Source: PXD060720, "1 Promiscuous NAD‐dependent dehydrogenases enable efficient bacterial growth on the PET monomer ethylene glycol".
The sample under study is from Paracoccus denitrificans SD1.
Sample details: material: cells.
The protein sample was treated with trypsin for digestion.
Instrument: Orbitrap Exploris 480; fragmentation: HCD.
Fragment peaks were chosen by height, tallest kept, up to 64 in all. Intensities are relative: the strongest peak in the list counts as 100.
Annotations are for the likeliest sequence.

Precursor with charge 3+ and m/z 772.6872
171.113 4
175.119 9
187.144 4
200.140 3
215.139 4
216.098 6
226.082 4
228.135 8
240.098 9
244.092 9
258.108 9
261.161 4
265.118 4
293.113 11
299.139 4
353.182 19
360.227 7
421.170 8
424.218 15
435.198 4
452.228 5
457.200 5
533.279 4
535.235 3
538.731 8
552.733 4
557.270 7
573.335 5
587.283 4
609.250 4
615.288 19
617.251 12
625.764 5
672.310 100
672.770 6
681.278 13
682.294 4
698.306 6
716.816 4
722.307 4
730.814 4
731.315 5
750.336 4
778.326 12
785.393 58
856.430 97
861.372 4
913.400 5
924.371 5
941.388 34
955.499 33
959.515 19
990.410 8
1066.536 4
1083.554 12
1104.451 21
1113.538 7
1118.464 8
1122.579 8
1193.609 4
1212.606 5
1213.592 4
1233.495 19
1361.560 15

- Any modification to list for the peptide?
  Negative.

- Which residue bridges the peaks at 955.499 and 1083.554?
  That is a gap of 128.055, so it matches glutamine (Q) (residue mass 128.059).

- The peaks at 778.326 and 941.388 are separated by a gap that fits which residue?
  It works out to 163.062, which fits tyrosine (Y) (residue mass 163.063).

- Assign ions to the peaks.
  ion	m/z
y1 +R	175.119
y3 +NY	452.228
y4 +Y	615.288
y5 +G	672.310
y6 +L	785.393
y7 +A	856.430
y8 +V	955.499
y9 +Q	1083.554
y10 +E	1212.606
b2 +NE	244.092
b7	778.326
b8 +Y	941.388
b9 +Y	1104.451
b9 2+	552.733
b10 +E	1233.495
b10 2+	617.251
b11 +Q	1361.560
b11 2+	681.278
b12 2+ +V	730.814
y3-NH3	435.198
y9-NH3	1066.536
b2-H2O	226.082
b8-NH3	924.371
b11-NH3 2+	672.770
b12-NH3 2+	722.307
a2	216.098
a7	750.336
a8	913.400
int VA	171.113
int QV-CO	200.140
int QV	228.135
int EQ-H2O	240.098
int EQ	258.108
int YE-CO	265.118
int YE	293.113
int YEQ	421.170
int PHGGWY	698.306
b12 2+ isotope	731.315

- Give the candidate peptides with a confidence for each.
  NEPHGGWYYEQVALGYNYR
Probability correct: 99%
Competing matches: n/a

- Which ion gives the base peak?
  Assignment for m/z 672.310: y5, i.e. the last 5 residues (GYNYR), charge 1+.